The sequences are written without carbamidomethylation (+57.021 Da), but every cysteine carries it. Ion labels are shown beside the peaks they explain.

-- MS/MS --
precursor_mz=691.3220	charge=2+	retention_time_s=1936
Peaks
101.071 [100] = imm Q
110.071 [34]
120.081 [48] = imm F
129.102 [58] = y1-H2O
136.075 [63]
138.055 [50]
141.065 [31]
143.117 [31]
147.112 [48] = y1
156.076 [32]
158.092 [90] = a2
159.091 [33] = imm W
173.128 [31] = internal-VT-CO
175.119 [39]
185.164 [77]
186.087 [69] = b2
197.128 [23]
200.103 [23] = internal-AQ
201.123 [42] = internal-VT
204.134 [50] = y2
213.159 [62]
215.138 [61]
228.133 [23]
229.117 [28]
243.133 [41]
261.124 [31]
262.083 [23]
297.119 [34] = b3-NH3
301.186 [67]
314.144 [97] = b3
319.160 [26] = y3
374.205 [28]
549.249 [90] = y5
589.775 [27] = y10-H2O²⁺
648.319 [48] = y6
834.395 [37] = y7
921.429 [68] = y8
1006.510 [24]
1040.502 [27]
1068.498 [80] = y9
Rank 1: NAQFSWVTEDGK - 99%
Elemental formula: C61H88N16O21; Calculated mass: 1380.6310 Da; Precursor mass error: -1.1 ppm; Intensity explained: 58%; Bonds covered: 9 of 11; Order not shown by the fragments: N1-A2, T8-E9

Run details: Taxon: Arabidopsis thaliana. Conditions of this sample: material: anthers; time: flower stage 12-15; genotype: wild type; extract: anti-FLAG immunoprecipitation. The enzyme used for digestion was trypsin. The mass spectrometer used was LTQ, with HCD as the fragmentation method.